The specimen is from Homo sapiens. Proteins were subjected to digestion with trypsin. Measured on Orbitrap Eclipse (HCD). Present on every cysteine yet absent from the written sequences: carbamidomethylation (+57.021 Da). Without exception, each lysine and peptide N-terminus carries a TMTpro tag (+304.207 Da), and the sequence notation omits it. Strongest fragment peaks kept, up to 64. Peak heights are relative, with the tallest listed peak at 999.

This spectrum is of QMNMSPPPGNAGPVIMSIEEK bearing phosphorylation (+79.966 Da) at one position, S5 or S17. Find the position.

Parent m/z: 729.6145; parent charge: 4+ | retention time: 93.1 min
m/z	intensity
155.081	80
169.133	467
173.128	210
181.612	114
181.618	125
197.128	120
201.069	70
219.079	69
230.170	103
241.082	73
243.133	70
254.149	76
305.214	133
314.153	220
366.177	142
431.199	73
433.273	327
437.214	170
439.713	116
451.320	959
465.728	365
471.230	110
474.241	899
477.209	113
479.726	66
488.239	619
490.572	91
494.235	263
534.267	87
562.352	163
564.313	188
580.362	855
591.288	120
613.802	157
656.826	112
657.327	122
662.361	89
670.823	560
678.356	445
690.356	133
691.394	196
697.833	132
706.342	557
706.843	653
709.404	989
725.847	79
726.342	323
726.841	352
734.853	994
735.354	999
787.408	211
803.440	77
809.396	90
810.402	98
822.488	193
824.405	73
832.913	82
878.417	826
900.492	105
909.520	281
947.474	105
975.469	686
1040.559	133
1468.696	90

The peptide is QMNMS(+79.97)PPPGNAGPVIMSIEEK, with the modification on S5. y5 at 909.520 and y6 at 1040.559 can be matched with the modification on S5, but not with it on S17.

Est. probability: 0.99
Fragment matches: y3 at 709.40; y1 at 451.32; y2 at 580.36; b5-H3PO4 at 878.42; b6-H3PO4 at 975.47; b3 at 678.36; b1 at 433.27; y5 at 909.52; int. PPGNAG at 494.24; y3-H2O at 691.39; y4 at 822.49; b2 at 564.31; int. PPGNA at 437.21; y2-H2O at 562.35; int. PPGN at 366.18; y6 at 1040.56; cleaved tag at 305.21; b4 at 809.40; b12-H3PO4 at 1468.70; int. PPPGNA at 534.27; int. GPV at 254.15